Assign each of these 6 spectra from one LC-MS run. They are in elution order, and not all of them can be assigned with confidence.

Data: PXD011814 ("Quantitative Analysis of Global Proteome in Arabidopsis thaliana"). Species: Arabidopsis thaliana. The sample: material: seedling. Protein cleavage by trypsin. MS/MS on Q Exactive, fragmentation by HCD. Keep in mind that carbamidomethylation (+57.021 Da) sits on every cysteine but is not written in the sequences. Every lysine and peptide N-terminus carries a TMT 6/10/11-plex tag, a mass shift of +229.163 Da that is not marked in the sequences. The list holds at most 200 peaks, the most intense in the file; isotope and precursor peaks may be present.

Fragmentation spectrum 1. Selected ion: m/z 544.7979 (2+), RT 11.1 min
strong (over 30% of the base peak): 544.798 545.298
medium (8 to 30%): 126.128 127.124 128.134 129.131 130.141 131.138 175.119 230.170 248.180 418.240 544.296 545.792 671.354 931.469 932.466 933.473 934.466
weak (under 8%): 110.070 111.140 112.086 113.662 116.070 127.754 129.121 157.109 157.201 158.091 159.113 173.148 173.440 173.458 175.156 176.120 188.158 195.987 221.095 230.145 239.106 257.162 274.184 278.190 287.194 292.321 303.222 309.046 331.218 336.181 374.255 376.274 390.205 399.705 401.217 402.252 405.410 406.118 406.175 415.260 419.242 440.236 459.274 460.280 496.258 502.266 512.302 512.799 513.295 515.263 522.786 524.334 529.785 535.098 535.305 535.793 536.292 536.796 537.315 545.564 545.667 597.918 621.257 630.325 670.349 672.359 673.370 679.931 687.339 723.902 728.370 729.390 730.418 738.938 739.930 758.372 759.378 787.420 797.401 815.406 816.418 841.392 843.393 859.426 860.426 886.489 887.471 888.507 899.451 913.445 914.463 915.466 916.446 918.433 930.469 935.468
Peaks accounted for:
imm R-NH3 112.09
reporter ion 126.13
reporter ion 127.12
reporter ion 128.13
reporter ion 129.13
reporter ion 130.14
reporter ion 131.14
y1-H2O 157.11
y1-NH3 158.09
y1 175.12
y1 isotope 176.12
whole tag 230.17
y2-NH3 257.16
y2 274.18
a1 303.22
b1 331.22
a2 374.26
y4-NH3 401.22
b2 402.25
y4 418.24
y4 isotope 419.24
b3 459.27
b3 isotope 460.28
y5-H2O 515.26
prec-H2O 2+ 535.79
prec-H2O 2+ isotope 536.29
prec-H2O 2+ 2nd isotope 536.80
prec 2+ 544.80
prec 2+ isotope 545.30
y6 630.33
b5 671.35
b5 isotope 672.36
y7 687.34
b6 728.37
y8 758.37
y8 isotope 759.38
b7-H2O 797.40
b7 815.41
b8 914.46
b8 isotope 915.47
Sequence: TAGPN[Deamidated]GSVR
Chance of being right: 99%

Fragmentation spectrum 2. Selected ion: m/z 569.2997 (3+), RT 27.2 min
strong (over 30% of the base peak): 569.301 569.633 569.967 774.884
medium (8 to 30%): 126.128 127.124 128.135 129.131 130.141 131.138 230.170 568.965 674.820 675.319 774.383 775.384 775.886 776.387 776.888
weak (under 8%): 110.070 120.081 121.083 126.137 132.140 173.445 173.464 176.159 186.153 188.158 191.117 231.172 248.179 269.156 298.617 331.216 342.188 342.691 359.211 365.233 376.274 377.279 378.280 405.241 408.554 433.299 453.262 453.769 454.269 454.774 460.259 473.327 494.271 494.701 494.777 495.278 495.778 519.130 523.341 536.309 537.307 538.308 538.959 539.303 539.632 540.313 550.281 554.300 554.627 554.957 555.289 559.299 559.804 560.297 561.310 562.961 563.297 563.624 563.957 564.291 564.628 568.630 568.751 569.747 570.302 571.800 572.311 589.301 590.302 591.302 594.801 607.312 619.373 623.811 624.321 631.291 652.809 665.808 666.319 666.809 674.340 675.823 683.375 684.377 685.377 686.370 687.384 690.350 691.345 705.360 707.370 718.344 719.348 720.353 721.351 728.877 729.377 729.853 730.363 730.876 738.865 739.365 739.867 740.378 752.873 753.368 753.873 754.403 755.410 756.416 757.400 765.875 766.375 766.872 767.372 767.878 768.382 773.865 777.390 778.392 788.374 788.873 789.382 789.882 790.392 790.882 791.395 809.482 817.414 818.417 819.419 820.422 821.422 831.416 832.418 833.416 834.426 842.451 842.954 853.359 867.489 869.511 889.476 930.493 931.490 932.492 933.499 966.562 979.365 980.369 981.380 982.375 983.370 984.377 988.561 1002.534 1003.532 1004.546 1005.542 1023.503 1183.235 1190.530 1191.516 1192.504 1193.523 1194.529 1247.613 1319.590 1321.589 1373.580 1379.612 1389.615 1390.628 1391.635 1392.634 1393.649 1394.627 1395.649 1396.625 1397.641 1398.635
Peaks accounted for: -
Sequence: none found

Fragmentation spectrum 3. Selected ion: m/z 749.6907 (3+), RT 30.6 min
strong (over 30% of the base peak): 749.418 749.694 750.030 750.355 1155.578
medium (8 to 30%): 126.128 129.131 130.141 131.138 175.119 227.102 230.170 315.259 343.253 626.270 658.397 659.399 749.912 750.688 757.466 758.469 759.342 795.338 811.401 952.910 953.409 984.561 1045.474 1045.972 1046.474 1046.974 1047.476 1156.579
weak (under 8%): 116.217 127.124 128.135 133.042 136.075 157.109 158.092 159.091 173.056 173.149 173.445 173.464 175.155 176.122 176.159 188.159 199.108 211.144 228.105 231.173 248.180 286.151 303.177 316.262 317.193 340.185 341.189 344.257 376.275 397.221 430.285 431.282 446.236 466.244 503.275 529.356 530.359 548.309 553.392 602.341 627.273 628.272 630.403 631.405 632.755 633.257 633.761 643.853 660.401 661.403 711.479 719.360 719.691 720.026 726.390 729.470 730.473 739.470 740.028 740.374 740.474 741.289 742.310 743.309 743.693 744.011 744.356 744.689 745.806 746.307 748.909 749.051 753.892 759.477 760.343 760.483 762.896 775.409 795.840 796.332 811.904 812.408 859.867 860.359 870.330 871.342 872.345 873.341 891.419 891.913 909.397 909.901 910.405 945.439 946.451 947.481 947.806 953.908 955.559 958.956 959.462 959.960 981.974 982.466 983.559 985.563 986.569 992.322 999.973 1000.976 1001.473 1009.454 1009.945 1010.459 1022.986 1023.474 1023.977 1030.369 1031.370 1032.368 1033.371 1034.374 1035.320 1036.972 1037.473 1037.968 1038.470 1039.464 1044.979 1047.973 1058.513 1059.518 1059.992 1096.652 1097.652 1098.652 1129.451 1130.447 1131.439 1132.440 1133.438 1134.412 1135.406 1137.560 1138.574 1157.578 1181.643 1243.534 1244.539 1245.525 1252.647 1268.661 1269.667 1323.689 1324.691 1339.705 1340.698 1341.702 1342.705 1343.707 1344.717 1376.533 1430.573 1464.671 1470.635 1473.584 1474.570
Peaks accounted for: -
Sequence: unidentified

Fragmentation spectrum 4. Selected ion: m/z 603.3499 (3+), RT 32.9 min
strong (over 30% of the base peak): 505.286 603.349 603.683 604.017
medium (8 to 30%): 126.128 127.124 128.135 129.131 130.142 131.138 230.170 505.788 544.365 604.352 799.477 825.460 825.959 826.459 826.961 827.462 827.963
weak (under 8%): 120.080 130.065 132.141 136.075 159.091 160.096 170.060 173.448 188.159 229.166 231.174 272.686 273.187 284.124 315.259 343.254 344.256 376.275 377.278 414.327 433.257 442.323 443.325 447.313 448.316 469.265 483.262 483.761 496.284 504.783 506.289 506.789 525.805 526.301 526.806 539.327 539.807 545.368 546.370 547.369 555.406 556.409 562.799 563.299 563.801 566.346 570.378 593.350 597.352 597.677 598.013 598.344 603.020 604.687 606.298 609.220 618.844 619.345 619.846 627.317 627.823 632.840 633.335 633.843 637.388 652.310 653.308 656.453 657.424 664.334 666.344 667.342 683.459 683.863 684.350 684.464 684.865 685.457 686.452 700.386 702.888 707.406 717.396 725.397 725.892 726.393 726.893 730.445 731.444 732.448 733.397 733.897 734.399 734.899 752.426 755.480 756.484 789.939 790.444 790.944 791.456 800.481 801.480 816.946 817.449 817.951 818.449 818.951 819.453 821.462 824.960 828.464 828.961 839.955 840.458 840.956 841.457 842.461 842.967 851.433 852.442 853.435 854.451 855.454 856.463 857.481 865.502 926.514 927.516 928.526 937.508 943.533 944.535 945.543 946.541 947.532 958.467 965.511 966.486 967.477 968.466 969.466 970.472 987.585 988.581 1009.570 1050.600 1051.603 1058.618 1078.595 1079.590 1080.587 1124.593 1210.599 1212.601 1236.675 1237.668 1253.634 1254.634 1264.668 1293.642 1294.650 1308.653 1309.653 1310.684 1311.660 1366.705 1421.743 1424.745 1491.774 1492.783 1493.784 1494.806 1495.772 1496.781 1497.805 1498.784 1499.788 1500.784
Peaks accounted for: -
Sequence: not identified

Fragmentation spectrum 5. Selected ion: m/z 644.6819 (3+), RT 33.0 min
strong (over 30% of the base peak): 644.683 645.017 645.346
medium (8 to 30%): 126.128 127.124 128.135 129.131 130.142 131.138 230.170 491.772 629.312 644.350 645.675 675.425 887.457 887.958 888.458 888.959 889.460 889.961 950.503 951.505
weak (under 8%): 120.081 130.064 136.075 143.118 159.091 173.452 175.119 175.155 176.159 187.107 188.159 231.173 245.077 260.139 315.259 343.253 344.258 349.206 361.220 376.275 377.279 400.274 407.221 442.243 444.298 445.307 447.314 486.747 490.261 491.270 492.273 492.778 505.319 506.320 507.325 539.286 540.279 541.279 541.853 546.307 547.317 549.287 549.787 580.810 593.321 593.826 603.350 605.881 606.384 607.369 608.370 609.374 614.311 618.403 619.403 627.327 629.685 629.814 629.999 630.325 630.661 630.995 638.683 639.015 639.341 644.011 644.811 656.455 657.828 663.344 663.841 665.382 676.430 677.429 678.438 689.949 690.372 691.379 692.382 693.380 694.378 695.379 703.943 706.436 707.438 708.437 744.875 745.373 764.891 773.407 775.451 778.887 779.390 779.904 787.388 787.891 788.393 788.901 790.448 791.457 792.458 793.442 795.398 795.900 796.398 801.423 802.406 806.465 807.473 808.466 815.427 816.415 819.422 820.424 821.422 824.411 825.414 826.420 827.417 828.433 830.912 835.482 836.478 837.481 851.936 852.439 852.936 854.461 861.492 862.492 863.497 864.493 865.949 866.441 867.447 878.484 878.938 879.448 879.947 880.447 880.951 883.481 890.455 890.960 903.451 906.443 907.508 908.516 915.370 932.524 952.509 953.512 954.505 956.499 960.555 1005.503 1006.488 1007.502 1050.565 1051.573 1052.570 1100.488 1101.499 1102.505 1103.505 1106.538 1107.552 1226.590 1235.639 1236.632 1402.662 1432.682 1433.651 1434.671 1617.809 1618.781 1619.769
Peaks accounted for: -
Sequence: unknown

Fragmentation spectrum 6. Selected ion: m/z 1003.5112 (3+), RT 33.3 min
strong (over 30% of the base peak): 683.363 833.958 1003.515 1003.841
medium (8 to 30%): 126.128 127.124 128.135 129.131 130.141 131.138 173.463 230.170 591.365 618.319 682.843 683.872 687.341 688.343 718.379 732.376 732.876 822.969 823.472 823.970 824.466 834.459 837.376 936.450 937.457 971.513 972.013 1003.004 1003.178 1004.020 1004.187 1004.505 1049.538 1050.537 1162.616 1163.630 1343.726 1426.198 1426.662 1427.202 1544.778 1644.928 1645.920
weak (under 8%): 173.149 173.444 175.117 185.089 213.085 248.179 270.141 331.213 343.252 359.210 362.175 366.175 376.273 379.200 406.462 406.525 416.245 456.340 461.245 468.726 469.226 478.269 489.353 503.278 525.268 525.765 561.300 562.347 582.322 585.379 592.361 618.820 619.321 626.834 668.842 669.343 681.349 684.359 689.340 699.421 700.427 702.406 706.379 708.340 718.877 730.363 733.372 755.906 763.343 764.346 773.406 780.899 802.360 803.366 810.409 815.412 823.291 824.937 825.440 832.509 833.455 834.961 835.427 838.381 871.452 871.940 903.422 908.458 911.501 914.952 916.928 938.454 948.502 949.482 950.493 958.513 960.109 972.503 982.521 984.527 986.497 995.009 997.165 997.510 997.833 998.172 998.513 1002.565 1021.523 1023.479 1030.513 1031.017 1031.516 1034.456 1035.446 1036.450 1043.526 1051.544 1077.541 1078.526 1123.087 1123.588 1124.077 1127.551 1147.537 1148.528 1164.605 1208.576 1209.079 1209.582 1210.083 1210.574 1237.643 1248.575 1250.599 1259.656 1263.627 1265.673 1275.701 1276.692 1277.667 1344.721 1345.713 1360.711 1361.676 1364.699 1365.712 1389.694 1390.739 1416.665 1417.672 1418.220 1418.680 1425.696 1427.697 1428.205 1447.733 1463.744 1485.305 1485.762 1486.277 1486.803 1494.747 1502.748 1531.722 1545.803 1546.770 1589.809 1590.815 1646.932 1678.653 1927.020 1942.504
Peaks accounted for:
reporter ion 126.13
reporter ion 127.12
reporter ion 128.14
reporter ion 129.13
reporter ion 130.14
reporter ion 131.14
y1 175.12
whole tag 230.17
a1 331.21
b1 359.21
y3-NH3 362.18
y3 379.20
y4-NH3 461.25
y4 478.27
b3 561.30
y5 591.37
b7 2+ 618.32
b7 2+ isotope 618.82
b7 2+ 2nd isotope 619.32
b8 2+ 682.84
y6 706.38
b9 2+ 732.38
b9 2+ isotope 732.88
b9 2+ 2nd isotope 733.37
b5 763.34
b5 isotope 764.35
b10 2+ 780.90
b11-H2O 2+ 815.41
y7 835.43
y8 948.50
prec-H2O 3+ 997.17
prec 3+ 1003.18
prec 3+ isotope 1003.52
prec 3+ 2nd isotope 1003.84
b15-H2O 2+ 1021.52
b15 2+ 1030.51
b15 2+ isotope 1031.02
b15 2+ 2nd isotope 1031.52
y9 1077.54
b16-NH3 2+ 1078.53
y18 2+ 1123.09
y18 2+ isotope 1123.59
y21 2+ 1259.66
y12 1360.71
b8 1364.70
b8 isotope 1365.71
y13 1447.73
b9 1463.74
y14 1544.78
Sequence: EMASDKDEVPSPSVEIEDIVGFR isolated at M+1
Chance of being right: 90%